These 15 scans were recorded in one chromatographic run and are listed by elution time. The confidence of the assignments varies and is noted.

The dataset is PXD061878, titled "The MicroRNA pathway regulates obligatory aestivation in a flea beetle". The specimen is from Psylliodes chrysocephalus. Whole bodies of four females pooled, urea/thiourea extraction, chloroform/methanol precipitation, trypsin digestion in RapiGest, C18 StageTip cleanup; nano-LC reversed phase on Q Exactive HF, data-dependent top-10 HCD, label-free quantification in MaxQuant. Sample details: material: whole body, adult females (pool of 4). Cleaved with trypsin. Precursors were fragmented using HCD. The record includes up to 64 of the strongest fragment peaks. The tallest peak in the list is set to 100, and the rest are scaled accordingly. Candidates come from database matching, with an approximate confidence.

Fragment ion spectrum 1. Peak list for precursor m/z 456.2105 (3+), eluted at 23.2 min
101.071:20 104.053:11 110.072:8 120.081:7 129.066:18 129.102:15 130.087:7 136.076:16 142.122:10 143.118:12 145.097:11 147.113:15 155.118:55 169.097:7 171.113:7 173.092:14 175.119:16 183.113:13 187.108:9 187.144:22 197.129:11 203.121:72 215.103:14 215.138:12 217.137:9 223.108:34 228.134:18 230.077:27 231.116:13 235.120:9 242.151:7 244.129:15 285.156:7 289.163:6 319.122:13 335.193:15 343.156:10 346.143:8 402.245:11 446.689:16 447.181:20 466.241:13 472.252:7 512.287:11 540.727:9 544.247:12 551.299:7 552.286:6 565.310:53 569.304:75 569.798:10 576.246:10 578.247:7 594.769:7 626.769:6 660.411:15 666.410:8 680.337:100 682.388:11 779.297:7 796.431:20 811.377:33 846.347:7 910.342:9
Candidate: ITAAVMHM[Oxidation]GC[Carbamidomethyl]MK isolated at M+1
Conf.: 0.60
Runners-up: ITAAVMHMGC[Carbamidomethyl]M[Oxidation]K isolated at M+1 (0.40)
Same sequence; the site is what is uncertain.
Matched peaks under the best match: 104.053 [immonium M]; 110.072 [immonium H]; 129.102 [y1-H2O]; 130.087 [y1-NH3]; 147.113 [y1]; 187.144 [a2]; 197.129 [b2-H2O]; 215.138 [b2]; 540.727 [y9²⁺]; 544.247 [y10-CH4SO²⁺]; 569.304 [b6-H2O]; 576.246 [y10²⁺]; 578.247 [y5-CH4SO]; 594.769 [y11-CH4SO²⁺]; 626.769 [y11²⁺]; 779.297 [y6]; 846.347 [y7-CH4SO]; 910.342 [y7]

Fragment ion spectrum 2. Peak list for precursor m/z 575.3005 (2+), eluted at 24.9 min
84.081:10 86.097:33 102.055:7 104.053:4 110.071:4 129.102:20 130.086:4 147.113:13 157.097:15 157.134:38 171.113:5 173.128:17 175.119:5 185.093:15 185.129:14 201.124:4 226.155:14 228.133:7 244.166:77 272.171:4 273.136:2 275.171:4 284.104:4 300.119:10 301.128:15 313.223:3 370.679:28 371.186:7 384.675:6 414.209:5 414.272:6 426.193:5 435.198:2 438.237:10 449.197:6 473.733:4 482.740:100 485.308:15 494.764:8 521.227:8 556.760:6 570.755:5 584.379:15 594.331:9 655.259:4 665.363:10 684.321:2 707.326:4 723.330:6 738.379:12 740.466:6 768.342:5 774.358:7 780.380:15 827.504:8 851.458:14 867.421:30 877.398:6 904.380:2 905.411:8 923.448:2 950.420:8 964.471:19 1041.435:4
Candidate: ALPSDAGVYGAK isolated at M+1
Conf.: 0.99
Runners-up: -
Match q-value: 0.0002
Order taken from the database: A1-L2, G7-V8, G10-A11
Matched peaks: 84.081 [immonium K-NH3]; 86.097 [immonium L/I]; 129.102 [y1-H2O]; 130.086 [y1-NH3]; 147.113 [y1]; 157.097 [internal GV]; 157.134 [a2]; 185.093 [internal PS]; 185.129 [b2]; 201.124 [y2-NH3]; 228.133 [internal AGV]; 275.171 [y3]; 300.119 [internal PSD]; 438.237 [y4]; 473.733 [y10-H2O²⁺]; 482.740 [y10²⁺]; 594.331 [y6]; 665.363 [y7]; 780.380 [y8]; 867.421 [y9]; 964.471 [y10]

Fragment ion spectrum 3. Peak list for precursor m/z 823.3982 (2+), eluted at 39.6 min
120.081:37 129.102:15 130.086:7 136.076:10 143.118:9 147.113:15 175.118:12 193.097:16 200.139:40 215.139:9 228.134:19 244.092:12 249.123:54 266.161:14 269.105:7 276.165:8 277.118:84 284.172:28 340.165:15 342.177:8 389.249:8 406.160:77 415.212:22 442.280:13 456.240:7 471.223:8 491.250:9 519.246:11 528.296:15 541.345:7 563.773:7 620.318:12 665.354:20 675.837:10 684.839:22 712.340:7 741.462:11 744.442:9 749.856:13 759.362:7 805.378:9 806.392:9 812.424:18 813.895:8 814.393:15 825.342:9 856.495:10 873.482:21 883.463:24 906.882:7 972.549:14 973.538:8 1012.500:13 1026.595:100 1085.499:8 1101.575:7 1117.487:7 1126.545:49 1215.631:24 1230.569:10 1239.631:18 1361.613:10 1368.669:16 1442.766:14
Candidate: FEEINEAFHLMHK isolated at M+1
Conf.: 0.99
Runners-up: -
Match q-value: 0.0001
Order taken from the database: F1-E2
Matched peaks: 120.081 [immonium F]; 129.102 [y1-H2O]; 130.086 [y1-NH3]; 147.113 [y1]; 200.139 [internal IN-CO]; 228.134 [internal IN]; 244.092 [internal NE]; 249.123 [a2]; 266.161 [y2-H2O]; 269.105 [internal MH]; 277.118 [b2]; 284.172 [y2]; 406.160 [b3]; 415.212 [y3]; 491.250 [a4]; 519.246 [b4]; 528.296 [y4]; 563.773 [y9²⁺]; 620.318 [y10²⁺]; 665.354 [y5]; 675.837 [y11-H2O²⁺]; 684.839 [y11²⁺]; 812.424 [y6]; 813.895 [p-H2O²⁺]; 814.393 [p-H2O²⁺+i]; 883.463 [y7]; 1012.500 [y8]; 1117.487 [b9]; 1126.545 [y9]; 1230.569 [b10]; 1239.631 [y10]; 1361.613 [b11]; 1368.669 [y11]

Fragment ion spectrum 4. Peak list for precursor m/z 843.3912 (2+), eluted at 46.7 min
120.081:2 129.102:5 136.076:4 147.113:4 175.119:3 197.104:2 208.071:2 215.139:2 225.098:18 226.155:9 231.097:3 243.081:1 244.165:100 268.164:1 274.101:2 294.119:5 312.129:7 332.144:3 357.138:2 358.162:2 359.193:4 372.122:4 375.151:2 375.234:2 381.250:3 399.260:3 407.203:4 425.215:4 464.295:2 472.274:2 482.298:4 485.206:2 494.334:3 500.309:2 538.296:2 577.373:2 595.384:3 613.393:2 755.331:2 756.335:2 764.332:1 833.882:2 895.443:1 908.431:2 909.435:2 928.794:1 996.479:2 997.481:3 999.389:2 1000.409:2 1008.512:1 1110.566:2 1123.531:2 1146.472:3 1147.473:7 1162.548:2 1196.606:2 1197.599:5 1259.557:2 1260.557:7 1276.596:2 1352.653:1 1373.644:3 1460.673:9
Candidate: SHSIIFEDC[Carbamidomethyl]C[Carbamidomethyl]FLR isolated at M+2
Conf.: 0.99
Runners-up: -
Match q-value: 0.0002
Order taken from the database: S1-H2, E7-D8, C9-L12
Matched peaks: 120.081 [immonium F]; 175.119 [y1]; 197.104 [a2]; 225.098 [b2]; 294.119 [b3-H2O]; 312.129 [b3]; 407.203 [b4-H2O]; 425.215 [b4]; 538.296 [b5]; 755.331 [y5]; 756.335 [y5+i]; 833.882 [p-NH3²⁺]; 999.389 [y7]; 1146.472 [y8]; 1147.473 [y8+i]; 1259.557 [y9]; 1260.557 [y9+i]

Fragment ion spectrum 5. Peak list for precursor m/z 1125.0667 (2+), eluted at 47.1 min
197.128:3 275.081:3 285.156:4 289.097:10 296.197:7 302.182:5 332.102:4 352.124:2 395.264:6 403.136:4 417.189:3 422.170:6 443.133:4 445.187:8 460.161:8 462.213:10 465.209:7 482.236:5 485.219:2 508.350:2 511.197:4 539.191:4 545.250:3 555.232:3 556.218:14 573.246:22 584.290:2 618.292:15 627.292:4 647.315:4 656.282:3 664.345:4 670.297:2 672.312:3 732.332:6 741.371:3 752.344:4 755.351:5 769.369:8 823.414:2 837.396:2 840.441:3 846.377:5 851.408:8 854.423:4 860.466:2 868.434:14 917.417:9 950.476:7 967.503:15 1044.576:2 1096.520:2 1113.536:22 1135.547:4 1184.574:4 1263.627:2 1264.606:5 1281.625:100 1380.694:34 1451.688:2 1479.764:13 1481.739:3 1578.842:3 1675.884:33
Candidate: IGNC[Carbamidomethyl]QPVVVPAPVANNPVC[Carbamidomethyl]DK isolated at M+1
Conf.: 0.99
Runners-up: -
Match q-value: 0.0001
Order taken from the database: I1-N3, P12-V13, P17-V18, C19-K21
Matched peaks: 197.128 [internal PV]; 275.081 [internal NC[Carbamidomethyl]]; 285.156 [b3]; 289.097 [internal C[Carbamidomethyl]Q]; 296.197 [internal PVV]; 332.102 [internal GNC[Carbamidomethyl]]; 395.264 [internal PVVV]; 403.136 [internal NC[Carbamidomethyl]Q]; 417.189 [a4]; 422.170 [y3]; 445.187 [b4]; 460.161 [internal GNC[Carbamidomethyl]Q]; 485.219 [internal C[Carbamidomethyl]QPV]; 545.250 [a5]; 555.232 [b5-H2O]; 556.218 [b5-NH3]; 573.246 [b5]; 618.292 [y5]; 670.297 [b6]; 732.332 [y6]; 741.371 [a7]; 752.344 [b7-NH3]; 769.369 [b7]; 840.441 [a8]; 846.377 [y7]; 851.408 [b8-NH3]; 868.434 [b8]; 917.417 [y8]; 950.476 [b9-NH3]; 967.503 [b9]; 1113.536 [y10]; 1184.574 [y11]; 1263.627 [y12-H2O]; 1264.606 [y12-NH3]; 1281.625 [y12]; 1380.694 [y13]; 1479.764 [y14]; 1578.842 [y15]; 1675.884 [y16]

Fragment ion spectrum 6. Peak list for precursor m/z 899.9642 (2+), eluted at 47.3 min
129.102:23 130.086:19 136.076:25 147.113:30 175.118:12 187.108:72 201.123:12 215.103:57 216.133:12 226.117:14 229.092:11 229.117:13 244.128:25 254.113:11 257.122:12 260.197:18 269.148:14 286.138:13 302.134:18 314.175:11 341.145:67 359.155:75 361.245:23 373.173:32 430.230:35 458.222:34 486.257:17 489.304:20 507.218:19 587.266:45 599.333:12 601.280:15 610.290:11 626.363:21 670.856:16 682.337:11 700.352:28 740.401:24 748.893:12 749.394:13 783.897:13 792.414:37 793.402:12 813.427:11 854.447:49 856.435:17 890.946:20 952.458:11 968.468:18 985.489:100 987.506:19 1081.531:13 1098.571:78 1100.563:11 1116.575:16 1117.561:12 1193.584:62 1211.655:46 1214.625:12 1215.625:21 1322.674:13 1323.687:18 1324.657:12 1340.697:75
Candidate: DVSGVELLMNNHQTLK isolated at M+1
Conf.: 0.99
Runners-up: -
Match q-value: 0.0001
Order taken from the database: D1-V2
Matched peaks: 129.102 [y1-H2O]; 130.086 [y1-NH3]; 147.113 [y1]; 187.108 [a2]; 201.123 [internal VE-CO]; 215.103 [b2]; 226.117 [internal VSG-H2O]; 229.092 [internal NN]; 229.117 [internal VE]; 244.128 [internal VSG]; 260.197 [y2]; 286.138 [internal GVE]; 302.134 [b3]; 341.145 [b4-H2O]; 359.155 [b4]; 361.245 [y3]; 373.173 [internal SGVE]; 430.230 [a5]; 458.222 [b5]; 489.304 [y4]; 587.266 [b6]; 626.363 [y5]; 670.856 [y11²⁺]; 682.337 [b7-H2O]; 700.352 [b7]; 740.401 [y6]; 748.893 [y13²⁺]; 749.394 [y13²⁺+i]; 783.897 [y14-NH3²⁺]; 792.414 [y14²⁺]; 813.427 [b8]; 854.447 [y7]; 890.946 [p-NH3²⁺]; 968.468 [y8-NH3]; 985.489 [y8]; 1098.571 [y9]; 1211.655 [y10]; 1322.674 [y11-H2O]; 1323.687 [y11-H2O+i]; 1340.697 [y11]

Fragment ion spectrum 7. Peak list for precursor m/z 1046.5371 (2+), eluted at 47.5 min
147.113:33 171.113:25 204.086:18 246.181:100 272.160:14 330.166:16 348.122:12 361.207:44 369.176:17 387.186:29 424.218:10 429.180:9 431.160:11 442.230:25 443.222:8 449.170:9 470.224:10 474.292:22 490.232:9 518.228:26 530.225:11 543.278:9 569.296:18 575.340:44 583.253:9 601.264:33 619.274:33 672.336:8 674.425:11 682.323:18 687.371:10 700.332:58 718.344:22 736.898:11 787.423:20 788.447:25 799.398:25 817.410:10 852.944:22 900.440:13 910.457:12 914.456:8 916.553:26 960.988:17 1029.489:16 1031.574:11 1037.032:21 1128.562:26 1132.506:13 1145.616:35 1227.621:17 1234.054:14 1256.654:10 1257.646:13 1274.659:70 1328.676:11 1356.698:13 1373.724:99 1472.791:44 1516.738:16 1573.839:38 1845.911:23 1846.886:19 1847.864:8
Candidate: GLTDMTVVENDKNVTLDVK isolated at M+1
Conf.: 0.99
Runners-up: -
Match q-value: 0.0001
Order taken from the database: G1-L2, N13-V14
Matched peaks: 147.113 [y1]; 171.113 [b2]; 246.181 [y2]; 272.160 [b3]; 330.166 [internal LTD]; 348.122 [internal TDM]; 361.207 [y3]; 369.176 [b4-H2O]; 387.186 [b4]; 442.230 [internal VVEN]; 449.170 [internal TDMT]; 474.292 [y4]; 490.232 [a5]; 518.228 [b5]; 575.340 [y5]; 601.264 [b6-H2O]; 619.274 [b6]; 687.371 [y12²⁺]; 700.332 [b7-H2O]; 718.344 [b7]; 736.898 [y13²⁺]; 787.423 [y14²⁺]; 788.447 [y7]; 799.398 [b8-H2O]; 817.410 [b8]; 852.944 [y15²⁺]; 910.457 [y16²⁺]; 916.553 [y8]; 960.988 [y17²⁺]; 1031.574 [y9]; 1037.032 [p-H2O²⁺]; 1145.616 [y10]; 1256.654 [y11-H2O]; 1257.646 [y11-H2O+i]; 1274.659 [y11]; 1356.698 [y12-NH3]; 1373.724 [y12]; 1472.791 [y13]; 1516.738 [b14]; 1573.839 [y14]

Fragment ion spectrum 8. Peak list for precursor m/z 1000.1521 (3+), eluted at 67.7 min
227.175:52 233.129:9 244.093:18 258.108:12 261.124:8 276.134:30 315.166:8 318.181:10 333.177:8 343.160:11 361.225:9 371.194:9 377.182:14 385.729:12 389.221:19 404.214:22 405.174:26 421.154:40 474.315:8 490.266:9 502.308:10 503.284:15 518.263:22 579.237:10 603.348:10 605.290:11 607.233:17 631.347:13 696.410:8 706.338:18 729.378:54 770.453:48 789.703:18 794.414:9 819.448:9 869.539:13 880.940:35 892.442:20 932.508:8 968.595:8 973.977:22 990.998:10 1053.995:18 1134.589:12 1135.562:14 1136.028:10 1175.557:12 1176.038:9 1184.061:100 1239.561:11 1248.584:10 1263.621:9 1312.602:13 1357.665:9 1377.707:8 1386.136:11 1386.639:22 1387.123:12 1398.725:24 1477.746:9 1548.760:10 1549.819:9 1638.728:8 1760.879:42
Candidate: ILFGAEPYC[Carbamidomethyl]WPDATLENKYPEVAEGK isolated at M+1
Conf.: 0.99
Runners-up: -
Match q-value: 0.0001
Order taken from the database: G4-A5, P7-Y8, P11-A13, T14-L15, N17-K18, P20-E21, E24-K26
Matched peaks: 227.175 [b2]; 233.129 [internal PY-CO]; 244.093 [internal EN]; 258.108 [internal GAE]; 261.124 [internal PY]; 276.134 [internal FGA]; 315.166 [y3-H2O]; 318.181 [internal LFG]; 333.177 [y3]; 389.221 [internal KYP]; 404.214 [y4]; 405.174 [internal FGAE]; 421.154 [internal PYC[Carbamidomethyl]]; 502.308 [b5]; 503.284 [y5]; 518.263 [internal KYPE]; 603.348 [a6]; 607.233 [internal PYC[Carbamidomethyl]W]; 631.347 [b6]; 729.378 [y7]; 880.940 [y16²⁺]; 892.442 [y8]; 973.977 [y17²⁺]; 1053.995 [y18²⁺]; 1134.589 [y10]; 1184.061 [y20²⁺]; 1239.561 [b21-NH3²⁺]; 1248.584 [y21²⁺]; 1263.621 [y11]; 1312.602 [y23²⁺]; 1386.136 [y24²⁺]; 1386.639 [y24²⁺+i]; 1477.746 [y13]; 1760.879 [y16]

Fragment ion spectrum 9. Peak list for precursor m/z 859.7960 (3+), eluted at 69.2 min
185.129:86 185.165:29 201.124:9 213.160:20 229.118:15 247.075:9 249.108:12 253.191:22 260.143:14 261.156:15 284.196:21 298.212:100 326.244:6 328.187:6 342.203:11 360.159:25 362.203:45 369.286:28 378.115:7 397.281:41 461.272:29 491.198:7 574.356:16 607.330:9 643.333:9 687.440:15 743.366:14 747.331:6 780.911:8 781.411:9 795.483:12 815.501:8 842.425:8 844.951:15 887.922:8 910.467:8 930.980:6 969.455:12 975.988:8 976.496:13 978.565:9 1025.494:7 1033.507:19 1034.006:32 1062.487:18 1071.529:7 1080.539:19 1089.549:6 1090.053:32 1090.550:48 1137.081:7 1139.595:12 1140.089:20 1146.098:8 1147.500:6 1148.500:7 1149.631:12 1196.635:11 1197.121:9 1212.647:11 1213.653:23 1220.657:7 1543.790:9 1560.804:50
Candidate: IALVIDMMKPENAGNYQLLVTNK isolated at M+2
Conf.: 0.99
Runners-up: -
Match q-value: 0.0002
Order taken from the database: I1-A2, P10-N12, G14-N15, N22-K23
Matched peaks: 185.129 [b2]; 185.165 [internal LV-CO]; 201.124 [internal VT]; 213.160 [internal LV]; 229.118 [internal ID]; 247.075 [internal DM]; 260.143 [internal MK]; 261.156 [y2]; 284.196 [internal ALV]; 298.212 [b3]; 326.244 [internal LVI]; 328.187 [internal VID]; 360.159 [internal IDM]; 362.203 [y3]; 369.286 [a4]; 378.115 [internal DMM]; 397.281 [b4]; 461.272 [y4]; 491.198 [internal IDMM]; 574.356 [y5]; 687.440 [y6]; 780.911 [y14²⁺]; 781.411 [y14²⁺+i]; 815.501 [y7]; 844.951 [y15²⁺]; 910.467 [y16²⁺]; 975.988 [y17²⁺]; 976.496 [y17²⁺+i]; 978.565 [y8]; 1033.507 [y18²⁺]; 1034.006 [y18²⁺+i]; 1090.053 [y19²⁺]; 1090.550 [y19²⁺+i]; 1149.631 [y10]; 1220.657 [y11]; 1560.804 [y14]

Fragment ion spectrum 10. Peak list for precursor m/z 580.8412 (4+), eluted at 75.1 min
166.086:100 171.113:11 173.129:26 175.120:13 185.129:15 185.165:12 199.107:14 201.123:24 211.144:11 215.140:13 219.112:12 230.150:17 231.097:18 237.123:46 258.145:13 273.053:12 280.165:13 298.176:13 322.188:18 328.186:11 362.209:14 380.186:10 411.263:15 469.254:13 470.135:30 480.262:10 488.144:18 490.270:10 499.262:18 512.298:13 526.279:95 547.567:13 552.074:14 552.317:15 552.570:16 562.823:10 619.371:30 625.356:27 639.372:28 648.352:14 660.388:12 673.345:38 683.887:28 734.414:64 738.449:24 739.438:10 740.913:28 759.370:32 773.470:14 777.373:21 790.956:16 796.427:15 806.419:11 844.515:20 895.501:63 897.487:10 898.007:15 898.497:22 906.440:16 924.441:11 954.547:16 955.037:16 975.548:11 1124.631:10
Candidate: IPTVIDVLTELTKPSVLHSQK isolated at M+2
Conf.: 0.99
Runners-up: -
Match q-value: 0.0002
Order taken from the database: I1-P2, T3-V4, P14-L17, S19-K21
Matched peaks: 211.144 [b2]; 258.145 [y2-NH3]; 280.165 [internal PTV-H2O]; 298.176 [internal PTV]; 328.186 [internal VID]; 362.209 [y3]; 411.263 [b4]; 499.262 [y4]; 512.298 [y9²⁺]; 562.823 [y10²⁺]; 619.371 [y11²⁺]; 625.356 [internal PTVIDV]; 639.372 [b6]; 683.887 [y12²⁺]; 734.414 [y13²⁺]; 738.449 [b7]; 790.956 [y14²⁺]; 895.501 [y8]; 898.007 [y16²⁺]; 954.547 [y17²⁺]; 1124.631 [y10]

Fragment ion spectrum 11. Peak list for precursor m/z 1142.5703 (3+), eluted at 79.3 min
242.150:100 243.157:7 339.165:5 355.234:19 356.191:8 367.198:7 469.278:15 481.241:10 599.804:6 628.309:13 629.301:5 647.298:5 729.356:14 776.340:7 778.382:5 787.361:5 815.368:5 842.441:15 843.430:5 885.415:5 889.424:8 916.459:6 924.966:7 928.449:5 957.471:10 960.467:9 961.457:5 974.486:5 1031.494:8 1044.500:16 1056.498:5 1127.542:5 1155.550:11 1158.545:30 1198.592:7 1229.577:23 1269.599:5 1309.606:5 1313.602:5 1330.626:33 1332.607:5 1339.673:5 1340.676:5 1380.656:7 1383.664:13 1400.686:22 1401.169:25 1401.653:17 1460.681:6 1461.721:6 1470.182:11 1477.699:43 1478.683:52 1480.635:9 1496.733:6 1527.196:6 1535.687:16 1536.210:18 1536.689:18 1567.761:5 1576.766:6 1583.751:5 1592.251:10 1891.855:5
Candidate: LQINPIEAMVHSSLSNNVFTANSDLTFNGYK isolated at M+1
Conf.: 0.98
Runners-up: -
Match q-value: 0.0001
Order taken from the database: L1-Q2, P5-N17, G29-K31
Matched peaks: 242.150 [b2]; 355.234 [b3]; 356.191 [internal QIN]; 367.198 [y3]; 469.278 [b4]; 481.241 [y4]; 628.309 [y5]; 729.356 [y6]; 842.441 [y7]; 916.459 [b17-NH3²⁺]; 924.966 [b17²⁺]; 957.471 [y8]; 1044.500 [y9]; 1158.545 [y10]; 1229.577 [y11]; 1313.602 [y12-NH3]; 1330.626 [y12]; 1339.673 [b25-H2O²⁺]; 1460.681 [y13-NH3]; 1470.182 [y27-NH3²⁺]; 1477.699 [y13]; 1576.766 [y14]; 1583.751 [y29-NH3²⁺]

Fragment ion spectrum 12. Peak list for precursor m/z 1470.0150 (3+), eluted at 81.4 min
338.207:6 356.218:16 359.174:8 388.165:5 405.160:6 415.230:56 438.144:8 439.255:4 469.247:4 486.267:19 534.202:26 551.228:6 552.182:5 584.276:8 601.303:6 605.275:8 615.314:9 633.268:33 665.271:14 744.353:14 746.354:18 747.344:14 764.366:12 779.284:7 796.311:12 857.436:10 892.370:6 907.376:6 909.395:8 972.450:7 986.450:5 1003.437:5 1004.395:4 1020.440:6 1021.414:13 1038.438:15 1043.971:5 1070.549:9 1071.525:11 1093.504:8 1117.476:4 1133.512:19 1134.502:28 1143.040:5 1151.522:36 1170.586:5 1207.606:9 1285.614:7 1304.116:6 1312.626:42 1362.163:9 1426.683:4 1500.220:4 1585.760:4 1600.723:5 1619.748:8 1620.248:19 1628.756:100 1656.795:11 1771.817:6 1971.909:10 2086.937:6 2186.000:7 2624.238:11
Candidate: EILMNYC[Carbamidomethyl]NIPC[Carbamidomethyl]FEVPELVVDAEDANTYHNVIEEAPGNK isolated at M+1
Conf.: 0.99
Runners-up: -
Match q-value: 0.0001
Order taken from the database: E1-L3, M4-N5, C7-N8, P10-C11, P15-L17, A21-E22, N25-Y27, N29-V30, P35-K38
Matched peaks: 338.207 [b3-H2O]; 356.218 [b3]; 359.174 [internal LMN]; 388.165 [internal C[Carbamidomethyl]NI]; 405.160 [internal PC[Carbamidomethyl]F]; 415.230 [y4]; 438.144 [internal NYC[Carbamidomethyl]]; 439.255 [internal VPEL]; 469.247 [b4-H2O]; 486.267 [y5]; 534.202 [internal PC[Carbamidomethyl]FE]; 551.228 [internal YC[Carbamidomethyl]NI]; 584.276 [b5-NH3]; 601.303 [b5]; 615.314 [y6]; 633.268 [internal PC[Carbamidomethyl]FEV]; 744.353 [y7]; 746.354 [b6-H2O]; 747.344 [b6-NH3]; 764.366 [b6]; 857.436 [y8]; 907.376 [b7-NH3]; 986.450 [y18²⁺]; 1021.414 [b8-NH3]; 1038.438 [b8]; 1043.971 [y19²⁺]; 1070.549 [y10]; 1093.504 [y20²⁺]; 1133.512 [b9-H2O]; 1134.502 [b9-NH3]; 1143.040 [y21²⁺]; 1151.522 [b9]; 1207.606 [y11]; 1304.116 [y24-NH3²⁺]; 1312.626 [y24²⁺]; 1362.163 [y25²⁺]; 1426.683 [y26²⁺]; 1500.220 [y27²⁺]; 1585.760 [y14]; 1619.748 [y29-H2O²⁺]; 1620.248 [y29-NH3²⁺]; 1628.756 [y29²⁺]; 1656.795 [y15]; 1771.817 [y16]; 1971.909 [y18]; 2086.937 [y19]; 2186.000 [y20]; 2624.238 [y24]

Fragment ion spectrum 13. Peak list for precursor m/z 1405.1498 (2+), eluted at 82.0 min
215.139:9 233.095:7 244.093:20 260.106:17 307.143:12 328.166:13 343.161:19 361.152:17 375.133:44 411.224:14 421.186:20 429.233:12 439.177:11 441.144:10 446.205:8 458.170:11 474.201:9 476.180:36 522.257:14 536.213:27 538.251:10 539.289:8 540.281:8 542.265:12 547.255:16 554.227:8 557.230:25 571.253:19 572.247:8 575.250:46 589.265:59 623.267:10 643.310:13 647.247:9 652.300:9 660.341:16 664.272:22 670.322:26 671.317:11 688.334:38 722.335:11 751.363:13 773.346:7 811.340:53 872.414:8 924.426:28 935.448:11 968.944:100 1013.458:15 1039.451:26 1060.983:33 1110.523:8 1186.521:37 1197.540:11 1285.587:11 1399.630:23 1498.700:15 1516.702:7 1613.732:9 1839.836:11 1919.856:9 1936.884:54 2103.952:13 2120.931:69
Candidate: ITMQDVPSPPEDVNVFDIFQDNC[Carbamidomethyl]K isolated at M+1
Conf.: 0.99
Runners-up: -
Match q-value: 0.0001
Order taken from the database: I1-T2, M3-D5, P7-S8, P10-E11, C23-K24
Matched peaks: 215.139 [b2]; 233.095 [internal TM]; 244.093 [internal QD]; 260.106 [internal MQ]; 307.143 [y2]; 328.166 [b3-H2O]; 343.161 [internal QDV]; 361.152 [internal TMQ]; 375.133 [internal MQD]; 421.186 [y3]; 474.201 [internal MQDV]; 476.180 [internal TMQD]; 536.213 [y4]; 538.251 [internal PPEDV]; 571.253 [b5-H2O]; 589.265 [b5]; 623.267 [internal PSPPED]; 647.247 [y5-NH3]; 660.341 [a6]; 664.272 [y5]; 670.322 [b6-H2O]; 688.334 [b6]; 811.340 [y6]; 872.414 [b8]; 924.426 [y7]; 968.944 [y16²⁺]; 1039.451 [y8]; 1060.983 [y18²⁺]; 1110.523 [y19²⁺]; 1186.521 [y9]; 1285.587 [y10]; 1399.630 [y11]; 1498.700 [y12]; 1613.732 [y13]; 1839.836 [y15]; 1919.856 [y16-NH3]; 1936.884 [y16]

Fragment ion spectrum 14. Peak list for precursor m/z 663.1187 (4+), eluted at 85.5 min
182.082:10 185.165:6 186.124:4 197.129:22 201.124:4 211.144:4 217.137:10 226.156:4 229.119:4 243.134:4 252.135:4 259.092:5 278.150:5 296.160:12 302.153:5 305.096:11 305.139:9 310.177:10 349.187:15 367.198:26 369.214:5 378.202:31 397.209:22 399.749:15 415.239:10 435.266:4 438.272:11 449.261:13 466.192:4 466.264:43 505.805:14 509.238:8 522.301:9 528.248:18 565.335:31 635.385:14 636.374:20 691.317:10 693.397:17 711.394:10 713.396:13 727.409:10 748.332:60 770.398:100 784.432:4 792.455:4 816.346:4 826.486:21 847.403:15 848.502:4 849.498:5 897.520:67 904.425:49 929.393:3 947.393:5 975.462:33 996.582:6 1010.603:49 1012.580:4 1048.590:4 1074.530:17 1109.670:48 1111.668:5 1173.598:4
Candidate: LGIKDWLALVPPTAVVAGVGYMSYK isolated at M+1
Conf.: 0.99
Runners-up: -
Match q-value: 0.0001
Order taken from the database: L1-W6, P11-A14, Y24-K25
Matched peaks: 197.129 [internal VP]; 278.150 [internal PPT-H2O]; 296.160 [internal PPT]; 310.177 [y2]; 367.198 [internal PPTA]; 369.214 [internal PTAV]; 397.209 [y3]; 449.261 [b8²⁺]; 466.264 [internal PPTAV]; 505.805 [b9²⁺]; 528.248 [y4]; 565.335 [internal PPTAVV]; 691.317 [y5]; 713.396 [b6]; 748.332 [y6]; 770.398 [y15²⁺]; 826.486 [b7]; 847.403 [y7]; 897.520 [b8]; 904.425 [y8]; 975.462 [y9]; 1010.603 [b9]; 1074.530 [y10]; 1109.670 [b10]; 1173.598 [y11]

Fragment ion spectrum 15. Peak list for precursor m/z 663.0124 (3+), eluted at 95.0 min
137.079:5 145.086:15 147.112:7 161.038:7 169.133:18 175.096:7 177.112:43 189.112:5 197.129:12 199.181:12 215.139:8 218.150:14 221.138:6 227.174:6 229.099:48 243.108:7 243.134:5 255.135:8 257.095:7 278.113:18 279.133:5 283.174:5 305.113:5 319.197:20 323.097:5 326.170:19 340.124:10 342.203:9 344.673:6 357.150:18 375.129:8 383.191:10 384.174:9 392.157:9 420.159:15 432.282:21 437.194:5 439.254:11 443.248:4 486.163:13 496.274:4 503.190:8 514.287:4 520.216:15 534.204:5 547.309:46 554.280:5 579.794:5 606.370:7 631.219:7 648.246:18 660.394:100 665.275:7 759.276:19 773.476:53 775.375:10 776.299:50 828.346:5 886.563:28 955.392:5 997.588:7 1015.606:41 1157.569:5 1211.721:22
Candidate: C[Pyro-carbamidomethyl]IYNNQPVELLLDLTAK
Conf.: 0.75
Runners-up: -
Matched peaks: 147.112 [y1]; 169.133 [internal PV-CO]; 197.129 [internal PV]; 199.181 [internal LL-CO]; 215.139 [internal LT]; 218.150 [y2]; 227.174 [internal LL]; 229.099 [a2]; 243.108 [internal NQ]; 243.134 [internal EL]; 257.095 [b2]; 278.113 [internal YN]; 319.197 [y3]; 326.170 [internal PVE]; 342.203 [internal VEL]; 357.150 [internal NNQ]; 392.157 [internal YNN]; 420.159 [b3]; 432.282 [y4]; 439.254 [internal PVEL]; 443.248 [internal LDLT]; 520.216 [internal YNNQ]; 534.204 [b4]; 547.309 [y5]; 606.370 [y11²⁺]; 631.219 [b5-NH3]; 648.246 [b5]; 660.394 [y6]; 759.276 [b6-NH3]; 773.476 [y7]; 776.299 [b6]; 886.563 [y8]; 955.392 [b8-NH3]; 997.588 [y9-H2O]; 1015.606 [y9]; 1211.721 [y11]